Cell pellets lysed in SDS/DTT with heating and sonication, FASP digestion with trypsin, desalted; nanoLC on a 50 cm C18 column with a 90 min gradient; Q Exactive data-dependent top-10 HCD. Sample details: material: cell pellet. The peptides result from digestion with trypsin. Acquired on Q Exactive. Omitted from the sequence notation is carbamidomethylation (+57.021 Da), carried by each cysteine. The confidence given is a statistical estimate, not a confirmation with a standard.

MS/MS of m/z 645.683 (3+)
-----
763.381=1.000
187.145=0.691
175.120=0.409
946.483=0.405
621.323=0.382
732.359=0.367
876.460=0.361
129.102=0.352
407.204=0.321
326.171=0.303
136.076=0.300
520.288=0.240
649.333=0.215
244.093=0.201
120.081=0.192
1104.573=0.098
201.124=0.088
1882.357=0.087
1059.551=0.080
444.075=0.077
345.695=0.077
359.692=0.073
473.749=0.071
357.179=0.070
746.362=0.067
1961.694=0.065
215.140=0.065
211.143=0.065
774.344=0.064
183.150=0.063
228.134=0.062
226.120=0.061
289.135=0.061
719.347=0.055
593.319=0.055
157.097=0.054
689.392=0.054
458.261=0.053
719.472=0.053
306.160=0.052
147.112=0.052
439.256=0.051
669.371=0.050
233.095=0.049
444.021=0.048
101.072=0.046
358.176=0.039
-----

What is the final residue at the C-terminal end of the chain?
Arginine, symbol R.

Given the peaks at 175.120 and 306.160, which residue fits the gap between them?
A difference of 131.040 is observed; it matches methionine (M), residue mass 131.040.

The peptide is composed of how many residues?
16 amino acid residues.

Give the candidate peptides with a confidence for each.
TIKDYPLDILNELTMR
Est. probability: 99%

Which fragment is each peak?
763.381 y6; 187.145 a2; 175.120 y1; 946.483 b8; 621.323 b5; 876.460 y7; 407.204 y3; 326.171 internal PLD; 136.076 imm. Y; 520.288 y4; 649.333 y5; 244.093 internal NE; 1104.573 y9; 359.692 b6(2+); 473.749 b8(2+); 357.179 internal LNE; 746.362 y6-NH3; 215.140 b2; 211.143 internal PL; 183.150 internal PL-CO; 228.134 internal LN; 289.135 y2-NH3; 458.261 b4; 306.160 y2; 439.256 internal PLDI; 233.095 internal TM

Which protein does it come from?
Autotransporter domain-containing protein (HMPREF9195_01204, A0AA87NRW3, Treponema medium), residues 113 to 128.

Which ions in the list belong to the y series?
y1, y2, y3, y4, y5, y6, y7 and y9.

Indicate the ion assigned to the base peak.
You are looking at y6 at m/z 763.381, which corresponds to the last 6 residues (NELTMR), charge 1+.

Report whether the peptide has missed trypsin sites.
Missed cleavage count: 1; located after K3.